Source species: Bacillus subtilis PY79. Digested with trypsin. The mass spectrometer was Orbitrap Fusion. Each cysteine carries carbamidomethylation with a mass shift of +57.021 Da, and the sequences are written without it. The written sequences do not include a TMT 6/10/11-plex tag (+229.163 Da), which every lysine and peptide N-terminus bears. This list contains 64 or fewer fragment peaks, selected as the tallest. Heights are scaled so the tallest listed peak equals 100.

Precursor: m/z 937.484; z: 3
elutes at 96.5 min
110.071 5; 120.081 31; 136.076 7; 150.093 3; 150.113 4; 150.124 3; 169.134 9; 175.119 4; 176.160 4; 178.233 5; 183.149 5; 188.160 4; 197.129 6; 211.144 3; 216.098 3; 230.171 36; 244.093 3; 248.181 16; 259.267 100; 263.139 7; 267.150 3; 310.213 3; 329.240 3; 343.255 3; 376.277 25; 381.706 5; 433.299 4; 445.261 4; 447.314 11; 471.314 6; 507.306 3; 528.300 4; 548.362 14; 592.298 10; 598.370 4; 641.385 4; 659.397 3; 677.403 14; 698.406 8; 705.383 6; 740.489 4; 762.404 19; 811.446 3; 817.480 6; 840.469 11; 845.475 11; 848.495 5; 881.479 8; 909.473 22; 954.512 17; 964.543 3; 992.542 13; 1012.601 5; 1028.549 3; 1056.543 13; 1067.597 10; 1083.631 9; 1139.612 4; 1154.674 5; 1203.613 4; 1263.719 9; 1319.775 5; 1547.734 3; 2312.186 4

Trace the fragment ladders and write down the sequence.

With a charge of 3+, the precursor at m/z 937.484 amounts to 2809.430 Da as a neutral molecule.

y series | from C-terminus | start H2O + H+ (19.018):
y1 376.277: +357.259 = K(+229.16)
y2 447.314: +71.037 = A
y3 548.362: +101.048 = T
y4 677.403: +129.041 = E
y5 840.469: +163.066 = Y
y6 954.512: +114.043 = N
y7 1067.597: +113.085 = L/I
y9 1263.719: +196.122 = a mass that would fit P + V
Spacing between the final y ion and MH+: 1546.72 = an unassigned stretch

Beginning at a proton (1.007), read the b ions from the N-terminus:
b 445.261: +444.254 = a mass that would fit N + T, or Q + S, after taking off the terminal +229.16
b 592.298: +147.037 = M(+15.99)
b 705.383: +113.085 = L/I
b 762.404: +57.021 = G
b 909.473: +147.069 = F
b 1056.543: +147.070 = F
b 1203.613: +147.070 = F
b 1547.734: +344.121 = an unassigned stretch

What the steps support is {444.254}M(+15.99)LGFFF{344.121}{196.122}LNYETAK; they leave the rest open. Mass does not tell L from I, so L stands for either.

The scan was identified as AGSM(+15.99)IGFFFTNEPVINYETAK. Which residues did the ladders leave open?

(+229.16)-AGS weighs 444.254, for the gap of 444.254.
TNE weighs 344.133, for the gap of 344.121.
PV weighs 196.121, for the gap of 196.122.
The whole peptide comes to 2809.440 Da, against 2809.430 measured.

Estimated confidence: almost certain, 99%
Peak identities: y(1) +K 376.277 | y(2) +A 447.314 | y(3) +T 548.362 | y(4) +E 677.403 | y(5) +Y 840.469 | y(6) +N 954.512 | y(7) +I 1067.597 | y(9) +PV 1263.719 | b(3) +AGS 445.261 | b(4) +M(+15.99) 592.298 | b(5) +I 705.383 | b(6) +G 762.404 | b(7) +F 909.473 | b(8) +F 1056.543 | b(9) +F 1203.613 | b(12) +TNE 1547.734 | y(4)-H2O 659.397 | b(4)-CH4SO 528.300 | b(5)-CH4SO 641.385 | b(6)-CH4SO 698.406 | b(7)-CH4SO 845.475 | b(8)-CH4SO 992.542 | b(9)-CH4SO 1139.612 | a(7) 881.479 | a(8) 1028.549 | internal-PVI 310.213 | imm F 120.081 | imm Y 136.076 | tag ion 230.171